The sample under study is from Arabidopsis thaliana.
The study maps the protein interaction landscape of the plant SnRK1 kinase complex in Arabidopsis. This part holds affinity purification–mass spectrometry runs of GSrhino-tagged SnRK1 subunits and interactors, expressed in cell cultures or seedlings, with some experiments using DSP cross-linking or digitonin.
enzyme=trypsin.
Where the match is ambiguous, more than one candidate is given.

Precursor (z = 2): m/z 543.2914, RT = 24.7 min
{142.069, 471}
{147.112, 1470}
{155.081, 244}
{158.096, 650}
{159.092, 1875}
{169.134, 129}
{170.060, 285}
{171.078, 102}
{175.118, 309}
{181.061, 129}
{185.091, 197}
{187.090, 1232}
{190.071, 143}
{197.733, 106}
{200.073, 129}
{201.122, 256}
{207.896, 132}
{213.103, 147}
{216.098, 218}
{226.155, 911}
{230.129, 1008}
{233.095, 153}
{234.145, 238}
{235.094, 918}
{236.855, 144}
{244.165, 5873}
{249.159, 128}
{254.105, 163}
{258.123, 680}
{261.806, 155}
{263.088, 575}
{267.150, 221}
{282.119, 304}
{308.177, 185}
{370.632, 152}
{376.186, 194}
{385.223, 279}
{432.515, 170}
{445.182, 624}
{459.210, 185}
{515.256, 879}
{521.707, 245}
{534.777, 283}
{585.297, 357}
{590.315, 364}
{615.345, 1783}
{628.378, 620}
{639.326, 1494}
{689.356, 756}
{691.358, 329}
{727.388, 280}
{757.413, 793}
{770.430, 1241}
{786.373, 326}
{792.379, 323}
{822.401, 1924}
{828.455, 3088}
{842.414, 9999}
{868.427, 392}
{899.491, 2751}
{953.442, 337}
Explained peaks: 147.112 y1; 244.165 y2; 628.378 y5; 757.413 y6; 828.455 y7; 899.491 y8; 258.123 b2; 727.388 b6; 842.414 b7; 226.155 y2-H2O; 230.129 a2; 534.777 precursor-NH3++; 159.092 imm. W
ID: WAAEIRDPK
Conf.: 0.99
Modified residues: none
Precursor mass error: +1.6 ppm
Explained intensity: 59%
Bonds covered: 7 of 8
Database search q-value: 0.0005
Measured neutral mass: 1084.568 Da
Stretches of unproven order: I5-R6
Another precursor seems to contribute: MMMTSGEAVK (2+), giving 263.088 b2; 590.315 y6; 691.358 y7; 822.401 y8; 953.442 y9